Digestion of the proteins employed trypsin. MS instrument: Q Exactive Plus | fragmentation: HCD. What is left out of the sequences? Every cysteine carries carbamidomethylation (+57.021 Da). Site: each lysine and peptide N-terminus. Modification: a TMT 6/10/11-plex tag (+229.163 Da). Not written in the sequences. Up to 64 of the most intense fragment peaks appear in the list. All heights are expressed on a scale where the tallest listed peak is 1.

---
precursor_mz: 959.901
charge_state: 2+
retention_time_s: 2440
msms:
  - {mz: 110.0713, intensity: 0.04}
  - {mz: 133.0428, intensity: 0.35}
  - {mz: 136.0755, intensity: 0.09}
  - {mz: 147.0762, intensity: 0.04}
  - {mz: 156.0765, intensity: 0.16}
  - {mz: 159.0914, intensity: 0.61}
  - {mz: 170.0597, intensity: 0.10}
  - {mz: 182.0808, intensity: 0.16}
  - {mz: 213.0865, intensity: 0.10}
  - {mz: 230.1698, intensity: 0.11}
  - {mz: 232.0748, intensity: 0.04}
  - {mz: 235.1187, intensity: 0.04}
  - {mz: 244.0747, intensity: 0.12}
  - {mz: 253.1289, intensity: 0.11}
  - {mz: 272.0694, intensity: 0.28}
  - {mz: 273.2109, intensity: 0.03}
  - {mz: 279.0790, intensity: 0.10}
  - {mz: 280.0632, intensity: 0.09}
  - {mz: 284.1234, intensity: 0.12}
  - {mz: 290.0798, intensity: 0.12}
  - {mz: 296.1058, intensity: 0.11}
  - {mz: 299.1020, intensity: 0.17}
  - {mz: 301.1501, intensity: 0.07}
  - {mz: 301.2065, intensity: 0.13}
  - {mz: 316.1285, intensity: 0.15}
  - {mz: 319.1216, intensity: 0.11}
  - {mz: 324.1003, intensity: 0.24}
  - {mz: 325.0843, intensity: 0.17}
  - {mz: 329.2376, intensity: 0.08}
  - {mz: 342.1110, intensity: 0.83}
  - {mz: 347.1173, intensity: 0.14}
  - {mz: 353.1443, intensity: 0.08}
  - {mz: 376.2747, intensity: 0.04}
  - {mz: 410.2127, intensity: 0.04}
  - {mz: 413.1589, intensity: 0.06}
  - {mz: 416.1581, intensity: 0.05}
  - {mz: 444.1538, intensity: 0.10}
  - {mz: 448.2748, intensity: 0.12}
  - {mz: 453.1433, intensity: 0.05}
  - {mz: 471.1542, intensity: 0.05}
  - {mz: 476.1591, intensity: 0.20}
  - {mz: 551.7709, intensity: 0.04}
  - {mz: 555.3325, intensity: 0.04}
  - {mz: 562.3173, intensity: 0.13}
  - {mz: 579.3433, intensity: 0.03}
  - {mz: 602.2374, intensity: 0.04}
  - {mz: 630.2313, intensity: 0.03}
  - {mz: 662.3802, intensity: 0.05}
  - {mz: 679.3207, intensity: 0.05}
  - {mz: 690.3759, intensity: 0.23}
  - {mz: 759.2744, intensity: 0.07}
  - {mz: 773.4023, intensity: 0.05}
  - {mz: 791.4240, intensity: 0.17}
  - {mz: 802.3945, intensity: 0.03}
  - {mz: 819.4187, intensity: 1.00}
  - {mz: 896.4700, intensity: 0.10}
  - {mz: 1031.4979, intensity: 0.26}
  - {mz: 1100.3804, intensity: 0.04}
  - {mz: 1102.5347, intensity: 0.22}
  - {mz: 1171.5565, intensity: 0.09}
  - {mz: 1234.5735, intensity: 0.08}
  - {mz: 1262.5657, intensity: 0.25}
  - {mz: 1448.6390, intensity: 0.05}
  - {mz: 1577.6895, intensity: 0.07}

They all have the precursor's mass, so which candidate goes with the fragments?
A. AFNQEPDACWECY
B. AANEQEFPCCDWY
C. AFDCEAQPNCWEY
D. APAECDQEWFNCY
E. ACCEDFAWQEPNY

A: AFNQEPDACWECY.

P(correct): 0.99
Assignments:
| m/z | ion |
|---|---|
| 133.0428 | Imm-C(cam) |
| 136.0755 | Imm-Y |
| 159.0914 | Imm-W |
| 182.0808 | y1 |
| 213.0865 | int PD |
| 230.1698 | whole tag |
| 232.0748 | int AC |
| 272.0694 | int EC-H2O |
| 273.2109 | a1 |
| 284.1234 | int PDA |
| 290.0798 | int EC |
| 301.2065 | b1 |
| 316.1285 | int WE |
| 319.1216 | int CW-CO |
| 324.1003 | y2-H2O |
| 342.1110 | y2 |
| 347.1173 | int CW |
| 444.1538 | int PDAC |
| 448.2748 | b2 |
| 453.1433 | y3-H2O |
| 471.1542 | y3 |
| 476.1591 | int CWE |
| 562.3173 | b3 |
| 630.2313 | int PDACW |
| 662.3802 | a4 |
| 690.3759 | b4 |
| 759.2744 | int PDACWE |
| 791.4240 | a5 |
| 802.3945 | b5-NH3 |
| 819.4187 | b5 |
| 1031.4979 | b7 |
| 1100.3804 | y8 |
| 1102.5347 | b8 |
| 1234.5735 | a9 |
| 1262.5657 | b9 |
| 1448.6390 | b10 |
| 1577.6895 | b11 |